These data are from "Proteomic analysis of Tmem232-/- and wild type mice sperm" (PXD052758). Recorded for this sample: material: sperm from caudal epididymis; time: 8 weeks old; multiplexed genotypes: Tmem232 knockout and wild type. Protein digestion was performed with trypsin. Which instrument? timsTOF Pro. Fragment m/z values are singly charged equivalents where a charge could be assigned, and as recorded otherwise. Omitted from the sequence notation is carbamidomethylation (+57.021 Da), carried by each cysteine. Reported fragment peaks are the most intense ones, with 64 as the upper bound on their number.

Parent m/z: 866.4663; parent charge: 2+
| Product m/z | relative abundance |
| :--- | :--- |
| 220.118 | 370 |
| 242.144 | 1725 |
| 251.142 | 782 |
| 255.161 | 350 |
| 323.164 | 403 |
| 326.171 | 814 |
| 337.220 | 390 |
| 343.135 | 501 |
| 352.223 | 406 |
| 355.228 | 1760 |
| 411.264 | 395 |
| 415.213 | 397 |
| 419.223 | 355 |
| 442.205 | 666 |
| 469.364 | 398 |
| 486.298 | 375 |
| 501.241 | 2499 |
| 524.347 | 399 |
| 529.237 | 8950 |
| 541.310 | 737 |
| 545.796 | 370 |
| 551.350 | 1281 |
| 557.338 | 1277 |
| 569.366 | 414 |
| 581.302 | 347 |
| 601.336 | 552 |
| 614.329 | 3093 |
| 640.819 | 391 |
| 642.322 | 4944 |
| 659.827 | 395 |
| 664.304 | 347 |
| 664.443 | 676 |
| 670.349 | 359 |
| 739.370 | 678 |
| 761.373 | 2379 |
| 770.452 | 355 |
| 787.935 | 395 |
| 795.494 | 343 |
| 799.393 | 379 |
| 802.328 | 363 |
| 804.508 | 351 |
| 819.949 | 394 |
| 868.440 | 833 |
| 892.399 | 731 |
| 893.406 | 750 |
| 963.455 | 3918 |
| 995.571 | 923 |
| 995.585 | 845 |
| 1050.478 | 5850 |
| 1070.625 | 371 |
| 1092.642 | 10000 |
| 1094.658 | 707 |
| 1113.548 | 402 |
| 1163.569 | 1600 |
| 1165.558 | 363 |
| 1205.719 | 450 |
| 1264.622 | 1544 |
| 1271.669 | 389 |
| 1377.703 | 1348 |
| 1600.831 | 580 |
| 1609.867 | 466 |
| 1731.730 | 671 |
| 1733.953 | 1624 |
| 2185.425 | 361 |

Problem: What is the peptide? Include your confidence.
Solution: LQLLTLSAMCQNLAR
Probability: 99%

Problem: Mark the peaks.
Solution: 337.220 [b3-H2O], 355.228 [b3], 551.350 [b5-H2O], 569.366 [b5], 601.336 [y5], 664.443 [b6-H2O], 761.373 [y6], 892.399 [y7], 893.406 [y7 M+1], 963.455 [y8], 1050.478 [y9], 1163.569 [y10], 1264.622 [y11], 1377.703 [y12], 1600.831 [y14-H2O]